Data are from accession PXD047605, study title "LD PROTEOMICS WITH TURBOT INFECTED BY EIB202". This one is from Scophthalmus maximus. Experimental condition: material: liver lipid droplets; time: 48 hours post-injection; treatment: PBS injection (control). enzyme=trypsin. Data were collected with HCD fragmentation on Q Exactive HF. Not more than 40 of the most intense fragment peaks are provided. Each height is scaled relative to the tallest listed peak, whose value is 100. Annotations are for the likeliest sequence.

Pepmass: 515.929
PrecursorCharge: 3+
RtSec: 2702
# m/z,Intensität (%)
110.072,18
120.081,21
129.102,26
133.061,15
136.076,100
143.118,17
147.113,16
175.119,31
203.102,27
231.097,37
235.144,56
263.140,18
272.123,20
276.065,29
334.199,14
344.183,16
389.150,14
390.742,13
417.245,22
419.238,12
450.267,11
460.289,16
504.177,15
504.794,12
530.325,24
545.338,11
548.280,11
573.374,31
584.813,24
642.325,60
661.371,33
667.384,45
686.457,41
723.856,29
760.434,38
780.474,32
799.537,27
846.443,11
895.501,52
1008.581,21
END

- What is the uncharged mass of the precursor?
  1544.765 Da, from (m/z − 1.00728) × 3.

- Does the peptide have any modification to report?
  Yes, modified as follows: carbamidomethylation on C4.

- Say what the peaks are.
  {"imm. H": 110.07, "imm. Y": 136.08, "y1": 175.12, "a2": 235.14, "b2": 263.14, "DC(cam) internal": 276.07, "y5²⁺": 334.20, "DC(cam)L internal": 389.15, "y6²⁺": 390.74, "y3": 417.25, "DC(cam)LD internal": 504.18, "y8²⁺": 504.79, "y4": 530.33, "y9²⁺": 584.81, "y10²⁺": 642.33, "y5": 667.38, "y11²⁺": 723.86, "y6": 780.47, "y7": 895.50, "y8": 1008.58}

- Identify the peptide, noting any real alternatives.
  VYDC(cam)LDIHIIER
Confidence: secure, 99%
Next best: none
Probably mixed in: TEIIILATR (2+, m/z 515.32): b2 231.10, b3 344.18, y4 460.29, y5 573.37, y6 686.46, y7 799.54